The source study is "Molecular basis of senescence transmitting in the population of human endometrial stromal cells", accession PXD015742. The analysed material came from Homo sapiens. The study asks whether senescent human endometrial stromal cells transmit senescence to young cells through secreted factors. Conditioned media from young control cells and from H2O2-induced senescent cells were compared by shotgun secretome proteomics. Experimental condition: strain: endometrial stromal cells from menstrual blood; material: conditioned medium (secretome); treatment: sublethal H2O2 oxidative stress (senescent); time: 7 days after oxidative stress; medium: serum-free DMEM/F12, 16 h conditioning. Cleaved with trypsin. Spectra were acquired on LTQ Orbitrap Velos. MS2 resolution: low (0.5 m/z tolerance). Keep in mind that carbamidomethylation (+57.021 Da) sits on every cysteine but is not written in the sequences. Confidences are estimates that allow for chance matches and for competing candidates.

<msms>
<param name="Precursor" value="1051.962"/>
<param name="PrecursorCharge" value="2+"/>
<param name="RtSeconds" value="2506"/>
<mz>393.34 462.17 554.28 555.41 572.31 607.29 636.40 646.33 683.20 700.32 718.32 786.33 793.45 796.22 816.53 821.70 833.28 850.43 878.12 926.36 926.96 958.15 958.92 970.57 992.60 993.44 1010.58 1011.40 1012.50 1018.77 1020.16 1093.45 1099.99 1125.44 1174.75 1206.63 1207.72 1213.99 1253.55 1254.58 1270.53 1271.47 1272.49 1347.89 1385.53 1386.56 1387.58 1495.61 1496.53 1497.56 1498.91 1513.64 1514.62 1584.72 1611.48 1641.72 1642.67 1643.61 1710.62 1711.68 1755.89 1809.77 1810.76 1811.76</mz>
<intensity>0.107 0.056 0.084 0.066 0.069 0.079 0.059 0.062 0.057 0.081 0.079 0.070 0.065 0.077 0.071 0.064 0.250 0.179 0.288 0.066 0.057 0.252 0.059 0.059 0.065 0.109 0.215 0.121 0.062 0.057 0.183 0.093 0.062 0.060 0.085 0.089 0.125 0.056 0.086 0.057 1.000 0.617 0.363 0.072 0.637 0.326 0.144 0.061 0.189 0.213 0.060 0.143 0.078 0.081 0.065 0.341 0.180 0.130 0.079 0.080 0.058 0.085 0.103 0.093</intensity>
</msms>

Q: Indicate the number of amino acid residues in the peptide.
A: Residues: 18.

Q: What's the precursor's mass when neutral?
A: 2101.909 Da [(m/z − 1.00728) × 2].

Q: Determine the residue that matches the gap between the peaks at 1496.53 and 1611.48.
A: Gap: 114.95 | Match: aspartate (D) | Residue mass: 115.03

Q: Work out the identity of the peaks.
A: 393.34 y3+; 462.17 b4+; 572.31 b6-H2O+; 607.29 y5+; 700.32 b7-H2O+; 718.32 b7+; 793.45 y6+; 833.28 b8+; 850.43 y7+; 878.12 y15++; 958.15 y16++; 993.44 y8-NH3+; 1010.58 y8+; 1011.40 y8+ iso1; 1093.45 b10+; 1253.55 b11+ or y10-NH3+; 1270.53 y10+; 1271.47 y10+ iso1; 1385.53 y11+; 1386.56 y11+ iso1; 1495.61 y12-H2O+; 1496.53 b13+; 1497.56 b13+ iso1; 1513.64 y12+; 1514.62 y12+ iso1; 1584.72 y13+; 1611.48 b14+; 1641.72 y14+; 1642.67 y14+ iso1; 1710.62 b15+; 1711.68 b15+ iso1; 1809.77 b16+; 1810.76 b16+ iso1

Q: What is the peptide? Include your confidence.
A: STCIGAQDPYCGWDVVM(+15.99)K, 90%

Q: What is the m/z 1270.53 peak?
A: Ion y10+ is the peak at m/z 1270.53: the last 10 residues (PYCGWDVVMK), charge 1+.

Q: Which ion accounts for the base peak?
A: m/z 1270.53 represents y10+, namely the last 10 residues (PYCGWDVVMK), charge 1+.

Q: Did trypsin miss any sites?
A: It has none.